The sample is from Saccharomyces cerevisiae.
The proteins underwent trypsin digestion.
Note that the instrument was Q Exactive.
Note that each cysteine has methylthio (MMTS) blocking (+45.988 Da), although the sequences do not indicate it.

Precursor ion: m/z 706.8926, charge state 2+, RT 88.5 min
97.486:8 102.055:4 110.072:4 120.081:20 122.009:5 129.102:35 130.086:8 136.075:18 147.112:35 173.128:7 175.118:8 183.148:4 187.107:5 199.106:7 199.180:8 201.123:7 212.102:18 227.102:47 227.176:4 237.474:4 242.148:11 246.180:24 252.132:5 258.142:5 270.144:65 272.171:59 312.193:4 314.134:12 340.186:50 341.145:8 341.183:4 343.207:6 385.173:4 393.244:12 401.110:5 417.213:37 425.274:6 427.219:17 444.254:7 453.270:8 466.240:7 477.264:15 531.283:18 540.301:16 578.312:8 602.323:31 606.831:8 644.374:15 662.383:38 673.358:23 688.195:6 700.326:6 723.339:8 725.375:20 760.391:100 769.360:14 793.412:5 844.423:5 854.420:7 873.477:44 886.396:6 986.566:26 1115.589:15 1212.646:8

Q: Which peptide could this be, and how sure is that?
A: ISPELISAASTPAR (prob. 99%)

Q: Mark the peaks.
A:
175.12,y1+ +R
343.21,y3+ +PA
444.25,y4+ +T
531.28,y5+ +S
602.32,y6+ +A
673.36,y7+ +A
760.39,y8+ +S
873.48,y9+ +I
986.57,y10+ +L
1212.65,y12+ +PE
606.83,y12++
201.12,b2+ +IS
427.22,b4+ +PE
540.30,b5+ +L
173.13,a2+
252.13,int TPA-H2O
270.14,int TPA
314.13,int SPE
340.19,int PEL
453.27,int PELI
102.06,immonium E

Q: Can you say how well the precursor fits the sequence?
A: Since the calculated m/z is 706.8908, the error works out to +2.5 ppm.